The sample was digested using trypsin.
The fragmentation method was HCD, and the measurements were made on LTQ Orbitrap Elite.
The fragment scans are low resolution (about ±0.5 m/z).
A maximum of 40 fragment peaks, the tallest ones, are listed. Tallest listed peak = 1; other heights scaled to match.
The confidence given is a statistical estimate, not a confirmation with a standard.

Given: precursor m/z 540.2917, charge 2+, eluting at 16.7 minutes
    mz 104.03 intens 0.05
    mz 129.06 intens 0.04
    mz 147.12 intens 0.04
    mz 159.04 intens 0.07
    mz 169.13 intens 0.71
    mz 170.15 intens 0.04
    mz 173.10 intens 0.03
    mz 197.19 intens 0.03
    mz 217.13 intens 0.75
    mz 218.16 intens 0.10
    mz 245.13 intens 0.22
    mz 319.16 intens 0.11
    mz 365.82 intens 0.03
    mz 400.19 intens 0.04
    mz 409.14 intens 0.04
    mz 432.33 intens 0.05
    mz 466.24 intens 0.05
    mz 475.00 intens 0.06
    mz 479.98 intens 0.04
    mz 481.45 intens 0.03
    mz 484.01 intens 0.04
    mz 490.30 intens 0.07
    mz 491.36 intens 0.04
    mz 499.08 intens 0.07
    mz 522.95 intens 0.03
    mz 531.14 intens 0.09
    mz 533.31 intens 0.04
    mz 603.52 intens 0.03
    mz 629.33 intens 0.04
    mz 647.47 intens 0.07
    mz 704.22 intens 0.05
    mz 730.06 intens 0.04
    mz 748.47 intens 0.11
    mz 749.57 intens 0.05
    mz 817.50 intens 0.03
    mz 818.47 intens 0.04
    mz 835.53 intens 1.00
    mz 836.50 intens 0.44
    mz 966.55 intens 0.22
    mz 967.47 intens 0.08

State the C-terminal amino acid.
K = lysine.

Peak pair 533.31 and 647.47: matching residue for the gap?
Measured gap 114.16 versus residue mass 114.04: a match to asparagine (N).

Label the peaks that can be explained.
ion	m/z
y1+ +K	147.12
y2+ +A	218.16
y3+ +T	319.16
y4+ +I	432.33
y5+ +T	533.31
y6+ +N	647.47
y7+ +T	748.47
y8+ +S	835.53
y9+ +M	966.55
y9++	484.01
b2+ +LM	245.13
y1-H2O+	129.06
y6-H2O+	629.33
y8-H2O+	817.50
y8-NH3+	818.47
a2+	217.13
prec-H2O++	531.14
imm(M)	104.03
y7+ isotope	749.57
y8+ isotope	836.50
y9+ isotope	967.47

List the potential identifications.
LMSTNTITAK
ID confidence: high